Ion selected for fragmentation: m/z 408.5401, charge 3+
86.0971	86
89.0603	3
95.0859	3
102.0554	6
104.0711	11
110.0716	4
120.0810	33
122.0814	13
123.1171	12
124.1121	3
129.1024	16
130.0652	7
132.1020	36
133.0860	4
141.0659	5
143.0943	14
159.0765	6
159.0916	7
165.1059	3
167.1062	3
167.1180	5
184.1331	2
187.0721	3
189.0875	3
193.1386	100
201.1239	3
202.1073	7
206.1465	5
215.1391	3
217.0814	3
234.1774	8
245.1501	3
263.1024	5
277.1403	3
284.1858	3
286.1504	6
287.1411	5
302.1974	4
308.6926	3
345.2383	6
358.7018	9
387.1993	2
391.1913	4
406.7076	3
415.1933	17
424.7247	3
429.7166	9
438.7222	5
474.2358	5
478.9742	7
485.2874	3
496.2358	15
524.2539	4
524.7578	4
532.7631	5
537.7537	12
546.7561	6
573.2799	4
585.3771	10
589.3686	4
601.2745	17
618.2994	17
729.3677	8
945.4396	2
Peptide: REEWKFDTL
Reliability: very strong
Explained intensity: 45%
Bonds covered: 7 of 8
Neutral mass: 1222.598 Da
Peaks accounted for:
132.1020,y1
286.1504,b2
415.1933,b3
601.2745,b4
729.3677,b5
438.7222,b6^2+
496.2358,b7^2+
546.7561,b8^2+
215.1391,y2-18
429.7166,b6-18^2+
537.7537,b8-18^2+
387.1993,a3
573.2799,a4
189.0875,internal-DT-28
217.0814,internal-DT
263.1024,internal-FD
86.0971,imm. L/I
102.0554,imm. E
120.0810,imm. F
159.0916,imm. W

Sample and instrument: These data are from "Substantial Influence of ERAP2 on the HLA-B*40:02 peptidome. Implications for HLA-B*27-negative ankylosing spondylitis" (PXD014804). The sample analysed here came from Homo sapiens. Sample details: strain: HMy2.C1R transfected with HLA-B*40:02; material: B lymphoblastoid cells; extract: HLA class I-bound peptides (W6/32 immunoaffinity, acid elution). No protease step here; the peptides were measured undigested. Mass spectrometer Q Exactive, fragmentation HCD.